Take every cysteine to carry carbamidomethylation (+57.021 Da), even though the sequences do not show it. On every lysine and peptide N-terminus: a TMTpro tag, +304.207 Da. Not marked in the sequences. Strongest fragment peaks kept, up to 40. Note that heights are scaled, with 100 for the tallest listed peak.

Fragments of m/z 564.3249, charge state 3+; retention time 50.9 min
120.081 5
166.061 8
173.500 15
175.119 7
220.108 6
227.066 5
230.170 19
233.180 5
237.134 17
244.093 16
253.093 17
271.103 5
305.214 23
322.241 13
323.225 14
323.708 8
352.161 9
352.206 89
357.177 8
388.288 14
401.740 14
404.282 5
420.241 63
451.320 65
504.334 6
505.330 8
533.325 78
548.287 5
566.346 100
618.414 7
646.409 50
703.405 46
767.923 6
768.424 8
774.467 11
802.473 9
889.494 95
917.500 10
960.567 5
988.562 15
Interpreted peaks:
mz,ion
451.320,y1
566.346,y2
703.405,y3
352.206,y3(2+)
802.473,y4
401.740,y4(2+)
917.500,y5
420.241,b1
533.325,b2
646.409,b3
774.467,b4
889.494,b5
988.562,b6
505.330,a2
618.414,a3
960.567,a6
237.134,int. VH
244.093,int. QD
253.093,int. HD
352.161,int. DVH
357.177,int. LQD
305.214,tag ion
Ranked matches:
1. DILQDVHDK (99%)
Modified residues: only the fixed ones
Molecular formula: C62[13C]14H125N15[15N]4O23
Calculated monoisotopic mass: 1689.9547 Da
Bond coverage: 8 of 8
From protein: Nucleoporin 205 (Nup205, A0A8I5ZJ67)
Species: Rattus norvegicus
Neutral mass: 1689.953 Da
Residues the ladder does not order: none

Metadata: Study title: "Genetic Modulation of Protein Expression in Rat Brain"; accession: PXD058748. Taxon: Rattus norvegicus. Sample details: material: whole brain. Cleaved with trypsin. Measured on Orbitrap Fusion (HCD).